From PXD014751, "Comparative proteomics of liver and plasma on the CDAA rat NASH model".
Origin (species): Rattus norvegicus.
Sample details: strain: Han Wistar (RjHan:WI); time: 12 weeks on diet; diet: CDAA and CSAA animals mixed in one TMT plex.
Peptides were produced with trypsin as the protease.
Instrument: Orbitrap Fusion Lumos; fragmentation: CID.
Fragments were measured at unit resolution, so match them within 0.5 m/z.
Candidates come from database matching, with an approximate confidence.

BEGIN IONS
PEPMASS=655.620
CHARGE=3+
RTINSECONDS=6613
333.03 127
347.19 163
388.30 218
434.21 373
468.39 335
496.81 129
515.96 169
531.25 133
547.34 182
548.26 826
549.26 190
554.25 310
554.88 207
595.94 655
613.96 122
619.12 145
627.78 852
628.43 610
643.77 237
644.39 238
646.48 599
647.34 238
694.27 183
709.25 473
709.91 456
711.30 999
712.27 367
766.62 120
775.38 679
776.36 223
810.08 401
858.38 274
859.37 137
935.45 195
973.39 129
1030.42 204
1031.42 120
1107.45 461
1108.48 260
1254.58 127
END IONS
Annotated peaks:
* 347.19 = y3
* 388.30 = b5++
* 434.21 = y4
* 468.39 = b6++
* 496.81 = b7++
* 515.96 = y9++
* 531.25 = y5-NH3
* 547.34 = b3
* 548.26 = y5
* 549.26 = y5 isotope
* 554.25 = b8++
* 595.94 = y10++
* 627.78 = b9++
* 646.48 = b4
* 647.34 = b4 isotope
* 694.27 = y6-NH3
* 709.25 = b10++
* 709.91 = y12++
* 711.30 = y6
* 712.27 = y6 isotope
* 766.62 = b11++
* 775.38 = b5
* 776.36 = b5 isotope
* 810.08 = b12++
* 858.38 = y7
* 859.37 = y7 isotope
* 935.45 = b6
* 973.39 = y8
* 1030.42 = y9
* 1031.42 = y9 isotope
* 1107.45 = b8
* 1108.48 = b8 isotope
* 1254.58 = b9
Leading candidate: [+229.1629]-TSEVEC[+57.0215]GDFYNSGDR
Assignment confidence: 99%
Mods: a TMT 6/10/11-plex tag on the N-terminus and carbamidomethylation on C6; Monoisotopic mass: 1963.8421 Da; Protein's organism: Rattus norvegicus; Neutral mass: 1963.838 Da